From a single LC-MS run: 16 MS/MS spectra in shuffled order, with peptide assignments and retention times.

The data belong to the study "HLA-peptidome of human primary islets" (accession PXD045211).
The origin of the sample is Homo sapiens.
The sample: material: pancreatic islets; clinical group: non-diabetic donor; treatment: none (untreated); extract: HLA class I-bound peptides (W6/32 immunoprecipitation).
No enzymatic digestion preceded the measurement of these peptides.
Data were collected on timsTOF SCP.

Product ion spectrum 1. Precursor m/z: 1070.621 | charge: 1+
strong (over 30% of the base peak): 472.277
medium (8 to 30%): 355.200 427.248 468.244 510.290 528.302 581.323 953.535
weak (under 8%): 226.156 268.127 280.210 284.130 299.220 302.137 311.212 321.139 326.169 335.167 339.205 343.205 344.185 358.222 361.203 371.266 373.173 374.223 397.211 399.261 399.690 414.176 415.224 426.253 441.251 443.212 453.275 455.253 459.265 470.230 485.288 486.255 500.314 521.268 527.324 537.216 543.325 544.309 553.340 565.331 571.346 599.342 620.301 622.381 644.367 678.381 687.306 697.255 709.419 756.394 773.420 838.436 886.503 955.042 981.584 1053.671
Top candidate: AILETAPKEV - confident, 99%
Ion assignments:
m/z 472.28: y_4
m/z 543.33: y_5
m/z 644.37: y_6
m/z 773.42: y_7
m/z 886.50: y_8
m/z 427.25: b_4
m/z 528.30: b_5
m/z 599.34: b_6
m/z 953.54: b_9
m/z 756.39: y_7-NH3
m/z 981.58: y_9-H2O
m/z 510.29: b_5-H2O
m/z 581.32: b_6-H2O
m/z 678.38: b_7-H2O
m/z 399.26: a_4
m/z 500.31: a_5
m/z 571.35: a_6
m/z 226.16: internal PK
m/z 284.13: internal ETA-H2O
m/z 302.14: internal ETA
m/z 326.17: internal LET-H2O
m/z 344.19: internal LET
m/z 355.20: internal PKE
m/z 415.22: internal LETA
Eluted at 32.2 min

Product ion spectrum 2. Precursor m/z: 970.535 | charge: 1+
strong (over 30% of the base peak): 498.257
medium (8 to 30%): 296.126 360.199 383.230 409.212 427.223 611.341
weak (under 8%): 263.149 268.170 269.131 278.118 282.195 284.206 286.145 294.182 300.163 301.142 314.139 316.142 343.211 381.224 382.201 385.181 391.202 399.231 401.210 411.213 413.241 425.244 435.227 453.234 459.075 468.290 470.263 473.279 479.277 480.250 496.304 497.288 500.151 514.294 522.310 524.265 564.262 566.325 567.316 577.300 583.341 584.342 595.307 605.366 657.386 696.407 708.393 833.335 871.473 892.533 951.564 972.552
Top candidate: DPTLAIPMI - confident, 99%
Ion assignments:
m/z 263.15: y_2
m/z 360.20: y_3
m/z 473.28: y_4
m/z 657.39: y_6
m/z 314.14: b_3
m/z 427.22: b_4
m/z 498.26: b_5
m/z 611.34: b_6
m/z 708.39: b_7
m/z 409.21: b_4-H2O
m/z 480.25: b_5-H2O
m/z 286.15: a_3
m/z 399.23: a_4
m/z 470.26: a_5
m/z 583.34: a_6
m/z 383.23: internal PTLA
Eluted at 71.6 min

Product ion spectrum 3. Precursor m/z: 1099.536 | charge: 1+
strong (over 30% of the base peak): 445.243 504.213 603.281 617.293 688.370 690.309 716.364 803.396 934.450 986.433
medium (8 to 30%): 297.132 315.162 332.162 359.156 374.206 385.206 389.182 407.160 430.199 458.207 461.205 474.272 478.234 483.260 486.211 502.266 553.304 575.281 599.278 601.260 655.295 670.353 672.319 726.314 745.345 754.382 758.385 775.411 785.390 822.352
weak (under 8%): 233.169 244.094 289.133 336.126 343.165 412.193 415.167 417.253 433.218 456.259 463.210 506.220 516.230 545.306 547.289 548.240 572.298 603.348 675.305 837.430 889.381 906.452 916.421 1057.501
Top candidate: LPYAGDVSMF - probable, 90%
Ion assignments:
m/z 297.13: y_2
m/z 726.31: y_7
m/z 889.38: y_8
m/z 986.43: y_9
m/z 374.21: b_3
m/z 445.24: b_4
m/z 502.27: b_5
m/z 617.29: b_6
m/z 716.36: b_7
m/z 803.40: b_8
m/z 934.45: b_9
m/z 599.28: b_6-H2O
m/z 785.39: b_8-H2O
m/z 916.42: b_9-H2O
m/z 417.25: a_4
m/z 474.27: a_5
m/z 688.37: a_7
m/z 775.41: a_8
m/z 906.45: a_9
m/z 244.09: internal AGD
m/z 332.16: internal PYA
m/z 343.17: internal AGDV
m/z 359.16: internal GDVS
m/z 389.18: internal PYAG
m/z 407.16: internal YAGD
m/z 504.21: internal PYAGD
m/z 603.28: internal PYAGDV
Eluted at 61.2 min

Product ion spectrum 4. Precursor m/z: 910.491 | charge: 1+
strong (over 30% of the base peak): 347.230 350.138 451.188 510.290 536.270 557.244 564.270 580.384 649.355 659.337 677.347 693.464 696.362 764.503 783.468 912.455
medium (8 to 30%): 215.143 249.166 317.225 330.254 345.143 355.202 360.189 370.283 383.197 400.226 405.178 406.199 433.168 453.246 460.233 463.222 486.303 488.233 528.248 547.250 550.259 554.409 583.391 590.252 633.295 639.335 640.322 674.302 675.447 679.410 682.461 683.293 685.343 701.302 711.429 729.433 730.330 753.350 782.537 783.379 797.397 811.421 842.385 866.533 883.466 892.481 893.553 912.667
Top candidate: LTGEYISK - confident, 99%
Ion assignments:
m/z 347.23: y_3
m/z 510.29: y_4
m/z 639.34: y_5
m/z 696.36: y_6
m/z 797.40: y_7
m/z 215.14: b_2
m/z 564.27: b_5
m/z 677.35: b_6
m/z 383.20: b_4-H2O
m/z 659.34: b_6-H2O
m/z 536.27: a_5
m/z 649.36: a_6
m/z 892.48: precursor-H2O
m/z 350.14: internal GEY
m/z 406.20: internal EYI
m/z 451.19: internal TGEY
m/z 463.22: internal GEYI
Eluted at 19.5 min

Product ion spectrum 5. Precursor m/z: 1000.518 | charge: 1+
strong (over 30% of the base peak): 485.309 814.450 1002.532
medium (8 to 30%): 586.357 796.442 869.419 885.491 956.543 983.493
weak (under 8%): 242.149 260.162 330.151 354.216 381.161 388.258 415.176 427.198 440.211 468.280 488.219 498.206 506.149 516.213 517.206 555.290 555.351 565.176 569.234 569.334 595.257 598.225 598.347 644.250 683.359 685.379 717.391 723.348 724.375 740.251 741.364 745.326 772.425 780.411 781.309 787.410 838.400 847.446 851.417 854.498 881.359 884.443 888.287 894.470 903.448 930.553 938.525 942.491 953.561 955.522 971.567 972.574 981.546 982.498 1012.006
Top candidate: DAPMTPKQI - confident, 99%
Ion assignments:
m/z 260.16: y_2
m/z 388.26: y_3
m/z 485.31: y_4
m/z 586.36: y_5
m/z 717.39: y_6
m/z 814.45: y_7
m/z 885.49: y_8
m/z 516.21: b_5
m/z 741.36: b_7
m/z 869.42: b_8
m/z 242.15: y_2-H2O
m/z 468.28: y_4-NH3
m/z 569.33: y_5-NH3
m/z 796.44: y_7-H2O
m/z 498.21: b_5-H2O
m/z 595.26: b_6-H2O
m/z 723.35: b_7-H2O
m/z 851.42: b_8-H2O
m/z 488.22: a_5
m/z 982.50: precursor-H2O
m/z 983.49: precursor-NH3
m/z 330.15: internal PMT
m/z 354.22: internal PKQ
m/z 427.20: internal PMTP
m/z 555.29: internal PMTPK
m/z 683.36: internal PMTPKQ
Eluted at 28.5 min

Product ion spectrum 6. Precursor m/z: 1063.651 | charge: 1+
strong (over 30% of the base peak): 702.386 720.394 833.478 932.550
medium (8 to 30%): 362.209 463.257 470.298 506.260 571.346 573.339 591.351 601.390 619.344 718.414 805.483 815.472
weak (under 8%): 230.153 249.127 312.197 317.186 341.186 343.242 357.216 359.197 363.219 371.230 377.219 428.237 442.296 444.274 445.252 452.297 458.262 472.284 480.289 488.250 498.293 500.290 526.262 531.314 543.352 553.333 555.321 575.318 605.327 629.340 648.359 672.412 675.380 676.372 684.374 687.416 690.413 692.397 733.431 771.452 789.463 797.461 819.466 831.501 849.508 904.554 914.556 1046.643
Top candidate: TLFTKELVL - confident, 99%
Ion assignments:
m/z 601.39: y_5
m/z 849.51: y_7
m/z 362.21: b_3
m/z 463.26: b_4
m/z 591.35: b_5
m/z 720.39: b_6
m/z 833.48: b_7
m/z 932.55: b_8
m/z 831.50: y_7-H2O
m/z 445.25: b_4-H2O
m/z 573.34: b_5-H2O
m/z 702.39: b_6-H2O
m/z 815.47: b_7-H2O
m/z 692.40: a_6
m/z 805.48: a_7
m/z 904.55: a_8
m/z 230.15: internal TK
m/z 249.13: internal FT
m/z 341.19: internal TKE-H2O
m/z 359.20: internal TKE
m/z 371.23: internal KEL
m/z 377.22: internal FTK
m/z 470.30: internal KELV
m/z 472.28: internal TKEL
m/z 506.26: internal FTKE
m/z 363.22: b_3 isotope
Eluted at 54.8 min

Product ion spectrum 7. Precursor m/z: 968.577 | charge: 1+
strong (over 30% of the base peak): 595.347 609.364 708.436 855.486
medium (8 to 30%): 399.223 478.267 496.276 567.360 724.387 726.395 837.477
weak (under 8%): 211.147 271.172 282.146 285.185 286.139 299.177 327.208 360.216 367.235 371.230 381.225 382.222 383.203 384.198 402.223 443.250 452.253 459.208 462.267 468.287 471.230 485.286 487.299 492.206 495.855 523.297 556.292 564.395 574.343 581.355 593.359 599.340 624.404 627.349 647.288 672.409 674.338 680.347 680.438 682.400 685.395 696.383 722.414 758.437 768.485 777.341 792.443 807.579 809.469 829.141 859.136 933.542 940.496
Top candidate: IPPSTLVEI - probable, 95%
Ion assignments:
m/z 360.22: y_3
m/z 574.34: y_5
m/z 758.44: y_7
m/z 855.49: y_8
m/z 211.15: b_2
m/z 496.28: b_5
m/z 609.36: b_6
m/z 708.44: b_7
m/z 837.48: b_8
m/z 478.27: b_5-H2O
m/z 468.29: a_5
m/z 680.44: a_7
m/z 282.15: internal PPS
m/z 286.14: internal PST
m/z 399.22: internal PSTL
m/z 443.25: internal TLVE
m/z 595.35: internal PPSTLV
Eluted at 56.8 min

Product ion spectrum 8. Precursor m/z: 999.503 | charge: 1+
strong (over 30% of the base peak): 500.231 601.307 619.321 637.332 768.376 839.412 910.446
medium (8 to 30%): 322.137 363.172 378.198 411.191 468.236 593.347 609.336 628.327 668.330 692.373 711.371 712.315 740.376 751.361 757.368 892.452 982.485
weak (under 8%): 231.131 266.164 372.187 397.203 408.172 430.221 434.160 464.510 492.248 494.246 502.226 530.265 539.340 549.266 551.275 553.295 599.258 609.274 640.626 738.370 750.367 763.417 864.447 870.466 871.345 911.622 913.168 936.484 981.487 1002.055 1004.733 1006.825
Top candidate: ELEKHMAAA - confident, 99%
Ion assignments:
m/z 363.17: y_4
m/z 500.23: y_5
m/z 628.33: y_6
m/z 757.37: y_7
m/z 870.47: y_8
m/z 637.33: b_5
m/z 768.38: b_6
m/z 839.41: b_7
m/z 910.45: b_8
m/z 619.32: b_5-H2O
m/z 750.37: b_6-H2O
m/z 609.34: a_5
m/z 740.38: a_6
m/z 981.49: precursor-H2O
m/z 982.49: precursor-NH3
m/z 266.16: internal KH
m/z 397.20: internal KHM
m/z 468.24: internal KHMA
Eluted at 13.4 min

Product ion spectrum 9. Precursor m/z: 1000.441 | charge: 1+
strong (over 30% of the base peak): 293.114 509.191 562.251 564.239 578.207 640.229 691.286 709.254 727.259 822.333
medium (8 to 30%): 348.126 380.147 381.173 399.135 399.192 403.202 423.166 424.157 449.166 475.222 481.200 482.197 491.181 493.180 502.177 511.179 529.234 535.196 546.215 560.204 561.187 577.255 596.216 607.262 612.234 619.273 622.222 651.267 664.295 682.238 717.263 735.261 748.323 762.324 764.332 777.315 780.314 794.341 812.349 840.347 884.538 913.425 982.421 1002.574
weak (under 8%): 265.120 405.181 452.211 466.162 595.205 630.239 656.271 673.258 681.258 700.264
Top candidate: SEYEMSIAA - confident, 99%
Ion assignments:
m/z 380.15: b_3
m/z 509.19: b_4
m/z 640.23: b_5
m/z 727.26: b_6
m/z 840.35: b_7
m/z 491.18: b_4-H2O
m/z 622.22: b_5-H2O
m/z 709.25: b_6-H2O
m/z 822.33: b_7-H2O
m/z 481.20: a_4
m/z 612.23: a_5
m/z 812.35: a_7
m/z 982.42: precursor-H2O
m/z 348.13: internal EMS
m/z 403.20: internal MSIA
m/z 424.16: internal YEM
m/z 482.20: a_4 isotope
Eluted at 41.5 min

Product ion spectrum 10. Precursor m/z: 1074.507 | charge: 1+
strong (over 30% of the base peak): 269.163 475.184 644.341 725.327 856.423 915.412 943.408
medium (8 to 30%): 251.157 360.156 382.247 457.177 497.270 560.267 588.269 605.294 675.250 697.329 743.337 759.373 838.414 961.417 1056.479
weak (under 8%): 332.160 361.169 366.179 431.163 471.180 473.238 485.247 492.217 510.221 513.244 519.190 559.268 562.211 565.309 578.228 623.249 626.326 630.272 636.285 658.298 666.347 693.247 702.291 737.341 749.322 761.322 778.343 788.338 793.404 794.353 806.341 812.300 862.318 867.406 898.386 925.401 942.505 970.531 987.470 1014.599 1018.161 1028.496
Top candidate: SMPDFDLHL - confident, 99%
Ion assignments:
m/z 269.16: y_2
m/z 382.25: y_3
m/z 497.27: y_4
m/z 644.34: y_5
m/z 759.37: y_6
m/z 856.42: y_7
m/z 987.47: y_8
m/z 431.16: b_4
m/z 578.23: b_5
m/z 693.25: b_6
m/z 806.34: b_7
m/z 943.41: b_8
m/z 626.33: y_5-H2O
m/z 838.41: y_7-H2O
m/z 675.25: b_6-H2O
m/z 788.34: b_7-H2O
m/z 925.40: b_8-H2O
m/z 778.34: a_7
m/z 915.41: a_8
m/z 1056.48: precursor-H2O
m/z 360.16: internal PDF
m/z 366.18: internal DLH
m/z 475.18: internal PDFD
m/z 513.24: internal FDLH
m/z 588.27: internal PDFDL
m/z 725.33: internal PDFDLH
Eluted at 57.8 min

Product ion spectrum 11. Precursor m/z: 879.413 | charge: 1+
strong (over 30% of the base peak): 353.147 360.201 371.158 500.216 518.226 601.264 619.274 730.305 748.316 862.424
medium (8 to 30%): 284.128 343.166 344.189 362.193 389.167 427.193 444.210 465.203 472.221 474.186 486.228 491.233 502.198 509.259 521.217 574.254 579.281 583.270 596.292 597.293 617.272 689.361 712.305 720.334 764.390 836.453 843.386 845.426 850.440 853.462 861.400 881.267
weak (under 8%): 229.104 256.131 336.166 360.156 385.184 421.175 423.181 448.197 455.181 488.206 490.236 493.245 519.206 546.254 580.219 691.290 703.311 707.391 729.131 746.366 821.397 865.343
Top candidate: DPASFTEI - confident, 99%
Ion assignments:
m/z 362.19: y_3
m/z 509.26: y_4
m/z 596.29: y_5
m/z 764.39: y_7
m/z 284.13: b_3
m/z 371.16: b_4
m/z 518.23: b_5
m/z 619.27: b_6
m/z 748.32: b_7
m/z 746.37: y_7-H2O
m/z 353.15: b_4-H2O
m/z 500.22: b_5-H2O
m/z 601.26: b_6-H2O
m/z 730.31: b_7-H2O
m/z 256.13: a_3
m/z 343.17: a_4
m/z 490.24: a_5
m/z 861.40: precursor-H2O
m/z 465.20: internal SFTE
Eluted at 49.8 min

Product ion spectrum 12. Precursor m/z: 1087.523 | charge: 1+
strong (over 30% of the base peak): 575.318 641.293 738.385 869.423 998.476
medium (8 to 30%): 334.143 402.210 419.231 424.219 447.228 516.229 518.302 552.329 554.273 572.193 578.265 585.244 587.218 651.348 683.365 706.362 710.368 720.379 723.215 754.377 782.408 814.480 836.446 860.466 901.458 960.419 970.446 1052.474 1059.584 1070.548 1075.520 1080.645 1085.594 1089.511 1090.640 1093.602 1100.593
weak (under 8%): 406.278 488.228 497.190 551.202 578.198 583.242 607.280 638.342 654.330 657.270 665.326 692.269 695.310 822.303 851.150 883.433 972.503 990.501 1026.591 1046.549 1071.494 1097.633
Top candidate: GEFLKYMEA - confident, 99%
Ion assignments:
m/z 641.29: y_5
m/z 754.38: y_6
m/z 901.46: y_7
m/z 334.14: b_3
m/z 447.23: b_4
m/z 575.32: b_5
m/z 738.39: b_6
m/z 869.42: b_7
m/z 998.48: b_8
m/z 883.43: y_7-H2O
m/z 720.38: b_6-H2O
m/z 419.23: a_4
m/z 518.30: internal EFLK
Eluted at 43.7 min

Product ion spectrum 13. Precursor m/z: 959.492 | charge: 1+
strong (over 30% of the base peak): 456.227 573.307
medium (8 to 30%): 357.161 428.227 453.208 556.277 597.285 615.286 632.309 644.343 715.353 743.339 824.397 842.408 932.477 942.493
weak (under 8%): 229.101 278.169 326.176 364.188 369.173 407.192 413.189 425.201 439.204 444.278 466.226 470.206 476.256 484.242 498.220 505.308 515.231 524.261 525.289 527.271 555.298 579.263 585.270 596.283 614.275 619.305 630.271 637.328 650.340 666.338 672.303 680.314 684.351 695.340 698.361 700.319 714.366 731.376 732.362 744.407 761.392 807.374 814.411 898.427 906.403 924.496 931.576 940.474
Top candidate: VESAPMQVV - confident, 99%
Ion assignments:
m/z 476.26: y_4
m/z 573.31: y_5
m/z 644.34: y_6
m/z 731.38: y_7
m/z 484.24: b_5
m/z 615.29: b_6
m/z 743.34: b_7
m/z 842.41: b_8
m/z 556.28: y_5-NH3
m/z 369.17: b_4-H2O
m/z 466.23: b_5-H2O
m/z 824.40: b_8-H2O
m/z 715.35: a_7
m/z 814.41: a_8
m/z 229.10: internal PM
m/z 357.16: internal PMQ
m/z 456.23: internal PMQV
Eluted at 40.6 min

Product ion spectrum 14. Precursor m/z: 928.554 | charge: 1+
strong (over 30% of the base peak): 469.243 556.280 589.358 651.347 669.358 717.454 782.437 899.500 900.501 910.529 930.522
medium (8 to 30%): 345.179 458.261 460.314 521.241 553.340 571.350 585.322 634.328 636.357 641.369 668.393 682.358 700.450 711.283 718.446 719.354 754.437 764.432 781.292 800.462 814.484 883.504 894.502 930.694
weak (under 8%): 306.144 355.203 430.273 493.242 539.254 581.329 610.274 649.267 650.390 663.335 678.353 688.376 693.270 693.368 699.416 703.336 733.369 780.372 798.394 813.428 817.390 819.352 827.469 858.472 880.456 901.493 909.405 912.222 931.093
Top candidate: NPKESILK - confident, 99%
Ion assignments:
m/z 460.31: y_4
m/z 589.36: y_5
m/z 717.45: y_6
m/z 469.24: b_4
m/z 556.28: b_5
m/z 669.36: b_6
m/z 782.44: b_7
m/z 571.35: y_5-H2O
m/z 539.25: b_5-NH3
m/z 651.35: b_6-H2O
m/z 764.43: b_7-H2O
m/z 641.37: a_6
m/z 910.53: precursor-H2O
m/z 345.18: internal KES
m/z 355.20: internal PKE
m/z 458.26: internal KESI
m/z 668.39: internal PKESIL
m/z 718.45: y_6 isotope
Eluted at 19.7 min

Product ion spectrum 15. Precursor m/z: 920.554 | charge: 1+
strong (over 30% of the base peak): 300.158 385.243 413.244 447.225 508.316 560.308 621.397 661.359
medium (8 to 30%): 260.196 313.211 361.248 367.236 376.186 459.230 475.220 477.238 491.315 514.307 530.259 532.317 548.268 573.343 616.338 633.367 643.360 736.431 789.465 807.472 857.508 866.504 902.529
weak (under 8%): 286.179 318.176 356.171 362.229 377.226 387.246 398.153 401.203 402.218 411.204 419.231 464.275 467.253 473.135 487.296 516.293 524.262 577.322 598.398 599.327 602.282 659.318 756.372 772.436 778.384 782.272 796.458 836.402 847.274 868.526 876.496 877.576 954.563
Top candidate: LADIFTKL - confident, 99%
Ion assignments:
m/z 260.20: y_2
m/z 361.25: y_3
m/z 508.32: y_4
m/z 621.40: y_5
m/z 736.43: y_6
m/z 807.47: y_7
m/z 300.16: b_3
m/z 413.24: b_4
m/z 560.31: b_5
m/z 661.36: b_6
m/z 789.47: b_7
m/z 643.36: b_6-H2O
m/z 772.44: b_7-NH3
m/z 385.24: a_4
m/z 532.32: a_5
m/z 633.37: a_6
m/z 902.53: precursor-H2O
m/z 376.19: internal DIF
m/z 377.23: internal FTK
m/z 447.23: internal ADIF
m/z 477.24: internal DIFT
Eluted at 62.4 min

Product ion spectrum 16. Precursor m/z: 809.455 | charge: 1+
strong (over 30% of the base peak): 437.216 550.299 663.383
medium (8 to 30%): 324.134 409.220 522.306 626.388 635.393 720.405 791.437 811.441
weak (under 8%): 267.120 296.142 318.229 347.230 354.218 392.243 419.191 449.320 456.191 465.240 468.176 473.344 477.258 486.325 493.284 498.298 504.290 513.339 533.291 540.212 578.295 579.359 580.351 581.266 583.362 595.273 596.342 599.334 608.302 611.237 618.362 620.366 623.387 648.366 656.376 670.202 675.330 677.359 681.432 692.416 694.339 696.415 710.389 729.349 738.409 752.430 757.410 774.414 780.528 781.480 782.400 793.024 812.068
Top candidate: GEHLLLGA - probable, 95%
Ion assignments:
m/z 486.33: y_5
m/z 623.39: y_6
m/z 752.43: y_7
m/z 324.13: b_3
m/z 437.22: b_4
m/z 550.30: b_5
m/z 663.38: b_6
m/z 720.41: b_7
m/z 409.22: a_4
m/z 522.31: a_5
m/z 635.39: a_6
m/z 692.42: a_7
m/z 791.44: precursor-H2O
m/z 493.28: internal EHLL
Eluted at 35.7 min